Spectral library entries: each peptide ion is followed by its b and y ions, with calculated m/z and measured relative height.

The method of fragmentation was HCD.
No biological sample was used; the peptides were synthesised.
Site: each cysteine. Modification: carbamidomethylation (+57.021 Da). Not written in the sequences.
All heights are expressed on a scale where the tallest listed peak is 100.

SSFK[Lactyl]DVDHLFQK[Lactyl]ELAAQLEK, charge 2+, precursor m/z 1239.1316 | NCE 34
147.113 88 y1
276.155 65 y2
389.239 100 y3
517.298 66 y4
522.256 29 b4
588.335 78 y5
637.283 44 b5
659.372 76 y6
736.351 26 b6
772.456 56 y7
788.886 70 b12²⁺
851.378 26 b7
853.407 45 b13²⁺
901.499 41 y8
988.437 99 b8
1101.521 75 b9
1248.589 93 b10
1376.648 63 b11
1489.826 37 y12
1576.764 50 b12
1705.807 63 b13

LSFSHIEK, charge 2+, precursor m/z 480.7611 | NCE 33
147.113 38 y1
201.123 27 b2
263.653 1 y4²⁺
276.155 7 y2
307.169 2 y5²⁺
348.192 7 b3
380.703 17 y6²⁺
389.239 16 y3
424.219 16 y7²⁺
526.298 21 y4
572.283 28 b5
613.330 44 y5
685.367 3 b6
760.399 52 y6
814.409 3 b7
847.431 100 y7

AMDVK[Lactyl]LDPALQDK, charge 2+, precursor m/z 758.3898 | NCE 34
147.113 12 y1
203.085 19 b2
262.140 9 y2
318.112 53 b3
390.198 13 y3
417.180 8 b4
503.282 13 y4
550.303 2 y9²⁺
574.320 4 y5
617.296 4 b5
671.372 100 y6
786.399 33 y7
899.483 31 y8
1099.599 30 y9
1198.668 6 y10
1313.695 6 y11

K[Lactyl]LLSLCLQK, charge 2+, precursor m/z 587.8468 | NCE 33
147.113 43 y1
275.171 27 y2
314.207 100 b2
388.255 33 y3
427.292 51 b3
514.324 5 b4
548.286 3 y4
661.370 7 y5

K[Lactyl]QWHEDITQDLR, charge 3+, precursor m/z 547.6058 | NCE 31
175.119 73 y1
202.119 4 y3²⁺
266.148 1 y4²⁺
288.203 96 y2
316.672 2 y5²⁺
326.664 7 b4²⁺
329.182 100 b2
373.214 7 y6²⁺
391.185 14 b5²⁺
403.230 23 y3
448.698 49 b6²⁺
495.249 13 y8²⁺
515.261 14 b3
531.289 44 y4
563.778 27 y9²⁺
632.336 48 y5
656.818 5 y10²⁺
720.847 3 y11²⁺
733.849 1 b11²⁺
745.420 13 y6
781.363 6 b5
896.390 33 b6
989.490 19 y8
1009.474 4 b7
1126.549 6 y9

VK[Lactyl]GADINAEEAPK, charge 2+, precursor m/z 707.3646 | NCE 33
147.113 8 y1
244.166 23 y2
300.192 27 b2
315.203 10 y3
357.213 11 b3
421.224 2 b8²⁺
428.250 3 b4
444.245 11 y4
543.277 2 b5
573.288 6 y5
644.325 7 y6
656.361 2 b6
657.830 19 y12²⁺
758.368 15 y7
770.404 3 b7
841.441 2 b8
871.452 15 y8
986.479 17 y9
1057.516 12 y10
1114.537 100 y11
1170.564 2 b11
1314.654 5 y12

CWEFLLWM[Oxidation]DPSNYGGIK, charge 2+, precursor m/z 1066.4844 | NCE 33
147.113 100 y1
260.197 69 y2
374.240 63 y4
537.303 33 y5
1815.750 30 b14